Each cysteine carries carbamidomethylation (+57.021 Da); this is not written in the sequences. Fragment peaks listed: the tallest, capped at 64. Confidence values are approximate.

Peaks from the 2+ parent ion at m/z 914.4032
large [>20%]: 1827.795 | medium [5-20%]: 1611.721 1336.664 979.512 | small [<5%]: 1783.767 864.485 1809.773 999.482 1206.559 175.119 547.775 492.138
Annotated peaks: y1 +R 175.119, y7 864.485, y8 +D 979.512, y9 2+ +D 547.775, y11 +IE 1336.664, y13 +CD 1611.721, b4 492.138, y10-NH3 1206.559, prec 1827.795
Interpretation: TDCDIEDDRLAAMFR
Assignment confidence: 90%
Other possibilities: none
Modified residues: only the fixed ones | Elemental formula: C74H118N22O28S2 | Monoisotopic mass: 1826.7927 Da | Precursor error: -0.5 ppm | Explained intensity: 93% | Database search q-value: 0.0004 | Protein: Acetyl-CoA carboxylase 1 (ACACA, Q13085) | Organism: Homo sapiens | Measured neutral mass: 1826.792 Da

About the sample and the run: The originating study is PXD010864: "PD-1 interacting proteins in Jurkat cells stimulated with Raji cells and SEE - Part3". organism=Homo sapiens. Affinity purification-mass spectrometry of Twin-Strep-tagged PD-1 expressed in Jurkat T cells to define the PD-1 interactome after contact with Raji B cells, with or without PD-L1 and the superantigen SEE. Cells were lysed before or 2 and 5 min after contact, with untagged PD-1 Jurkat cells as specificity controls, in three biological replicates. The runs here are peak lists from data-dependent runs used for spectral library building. The sample: strain: Jurkat T cells with Raji B cells; material: cell lysate; extract: Strep-Tactin affinity purification of PD-1 complexes. Proteolysis: trypsin. Mass spectrometer used: Orbitrap Fusion Lumos. Peaks come from MaxQuant's processed lists, in which most multiply charged fragments are given as 1+.